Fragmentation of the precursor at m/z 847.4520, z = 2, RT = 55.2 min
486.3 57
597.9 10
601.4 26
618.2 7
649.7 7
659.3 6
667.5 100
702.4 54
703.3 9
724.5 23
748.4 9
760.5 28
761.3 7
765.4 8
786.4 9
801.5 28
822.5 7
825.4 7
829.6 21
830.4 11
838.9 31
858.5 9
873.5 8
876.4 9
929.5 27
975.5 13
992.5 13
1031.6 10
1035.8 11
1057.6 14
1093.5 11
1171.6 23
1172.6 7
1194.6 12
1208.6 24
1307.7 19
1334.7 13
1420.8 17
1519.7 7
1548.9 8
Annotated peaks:
486.3 → y(4)+
601.4 → y(5)+
667.5 → y(11)++
702.4 → y(6)+
703.3 → y(6)+ isotope
724.5 → y(12)++
748.4 → b(6)-NH3+
765.4 → b(6)+
801.5 → y(7)+
838.9 → prec-H2O++
876.4 → b(7)-NH3+
929.5 → y(8)+
975.5 → b(8)-NH3+
992.5 → b(8)+
1057.6 → y(9)+
1093.5 → b(9)+
1171.6 → y(10)+
1172.6 → y(10)+ isotope
1208.6 → b(10)+
1334.7 → y(11)+
1519.7 → b(13)+
Possible peptides:
* VFLYNQQVTDPLTR 99%
PTMs: none | Molecular formula: C77H120N20O23 | Calculated monoisotopic mass: 1692.8835 Da | Precursor mass error: +3.5 ppm | Explained intensity: 70% | Bond coverage: 10 of 13 | Organism: Acidithiobacillus caldus | Observed mass: 1692.889 Da | Order not shown by the fragments: V1-F2, P11-T13

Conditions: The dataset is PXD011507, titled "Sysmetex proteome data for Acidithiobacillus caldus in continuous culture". The sample was obtained from Acidithiobacillus caldus. Acetone-precipitated proteins dissolved in urea/thiourea, reduced with DTT, alkylated with iodoacetamide, digested with LysC then trypsin, desalted on STAGE tips; nano-LC with a 180 min gradient, Orbitrap MS/MS, positive mode, data-dependent acquisition. Conditions of this sample: strain: DSM 8584; genome: GCF_000175575.2; setting: axenic continuous culture, 38 °C; medium: Mackintosh basal salt medium with 5 mM potassium tetrathionate, pH 2.0. Digest: trypsin. For these measurements the instrument was LTQ Orbitrap Elite and fragmentation was done by CID. MS2 resolution: low (0.5 m/z tolerance).